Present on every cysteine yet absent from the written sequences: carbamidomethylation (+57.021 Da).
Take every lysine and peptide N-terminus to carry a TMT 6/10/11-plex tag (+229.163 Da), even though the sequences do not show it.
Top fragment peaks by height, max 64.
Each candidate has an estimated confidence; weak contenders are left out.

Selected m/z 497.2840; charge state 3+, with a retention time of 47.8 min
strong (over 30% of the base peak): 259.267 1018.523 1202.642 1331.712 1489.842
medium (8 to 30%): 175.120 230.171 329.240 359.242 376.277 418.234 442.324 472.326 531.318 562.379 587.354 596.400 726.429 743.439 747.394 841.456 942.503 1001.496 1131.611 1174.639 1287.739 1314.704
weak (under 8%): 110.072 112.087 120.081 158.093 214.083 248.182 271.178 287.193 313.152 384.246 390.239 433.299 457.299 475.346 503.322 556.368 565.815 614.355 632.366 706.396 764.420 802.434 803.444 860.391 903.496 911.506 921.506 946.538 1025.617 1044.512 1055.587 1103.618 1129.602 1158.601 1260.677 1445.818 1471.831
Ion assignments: 175.120 -> y(1)+, 359.242 -> y(3)+, 472.326 -> y(4)+, 587.354 -> y(5)+, 287.193 -> b(1)+, 418.234 -> b(2)+, 531.318 -> b(3)+, 632.366 -> b(4)+, 747.394 -> b(5)+, 903.496 -> b(6)+, 1018.523 -> b(7)+, 1131.611 -> b(8)+, 1202.642 -> b(9)+, 158.093 -> y(1)-NH3+, 271.178 -> y(2)-NH3+, 726.429 -> y(6)-NH3+, 841.456 -> y(7)-NH3+, 942.503 -> y(8)-NH3+, 1055.587 -> y(9)-NH3+, 614.355 -> b(4)-H2O+, 1001.496 -> b(7)-NH3+, 390.239 -> a(2)+, 503.322 -> a(3)+, 1103.618 -> a(8)+, 1489.842 -> prec+, 112.087 -> imm(R-NH3), 230.171 -> cleaved tag
Suggested sequence: GMLTDRDIALR
Conf.: secure, 99%
Other contenders: none close
PTMs: only the fixed ones; Molecular formula: C60[13C]4H113N18[15N]O19S; Monoisotopic mass: 1488.8285 Da; Precursor error: +1.1 ppm; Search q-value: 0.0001; Observed mass: 1488.830 Da; Order not shown by the fragments: none

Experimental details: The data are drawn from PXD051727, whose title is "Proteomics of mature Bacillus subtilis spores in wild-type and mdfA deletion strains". Sample species: Bacillus subtilis PY79. Conditions of this sample: strain: PY79; material: mature spores; extract: high pH reversed-phase peptide fraction; fraction: 4. Protease for the digest: trypsin. MS used: Orbitrap Fusion.